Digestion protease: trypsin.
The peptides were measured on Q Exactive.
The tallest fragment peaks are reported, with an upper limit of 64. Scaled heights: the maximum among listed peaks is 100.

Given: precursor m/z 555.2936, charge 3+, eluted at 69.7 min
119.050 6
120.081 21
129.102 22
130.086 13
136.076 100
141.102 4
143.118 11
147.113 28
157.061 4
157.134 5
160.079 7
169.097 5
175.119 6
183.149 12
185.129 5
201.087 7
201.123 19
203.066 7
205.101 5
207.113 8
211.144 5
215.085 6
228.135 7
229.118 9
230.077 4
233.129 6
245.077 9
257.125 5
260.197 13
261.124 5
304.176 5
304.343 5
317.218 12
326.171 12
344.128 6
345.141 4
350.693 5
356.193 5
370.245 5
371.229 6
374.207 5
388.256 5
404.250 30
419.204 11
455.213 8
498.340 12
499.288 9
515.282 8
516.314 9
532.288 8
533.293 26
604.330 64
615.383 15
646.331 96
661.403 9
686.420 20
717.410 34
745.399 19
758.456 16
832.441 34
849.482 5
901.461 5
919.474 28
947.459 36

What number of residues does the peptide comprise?
Its length is 15 residues.

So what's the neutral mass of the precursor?
Evaluating 3 × (m/z − 1.00728) gives 1662.859 Da.

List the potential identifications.
FRDLNVSDLAESGLK
Match probability: 99%

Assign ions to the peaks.
646.331 (b5); 604.330 (y6); 947.459 (b8); 717.410 (y7); 832.441 (parent²⁺); 404.250 (y4); 147.113 (y1); 919.474 (y9); 533.293 (y5); 129.102 (y1-H2O); 120.081 (immonium F); 745.399 (b6); 201.123 (internal DL-CO); 130.086 (y1-NH3); 260.197 (y2); 317.218 (y3); 419.204 (b3); 229.118 (internal DL); 532.288 (b4); 515.282 (y5-H2O); 203.066 (internal SD); 201.087 (internal AE); 228.135 (internal LN); 157.134 (internal LA-CO); 185.129 (internal LA); 901.461 (y9-H2O); 304.176 (b2); 345.141 (internal AESG)

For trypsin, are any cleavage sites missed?
Uncut after R2; total 1.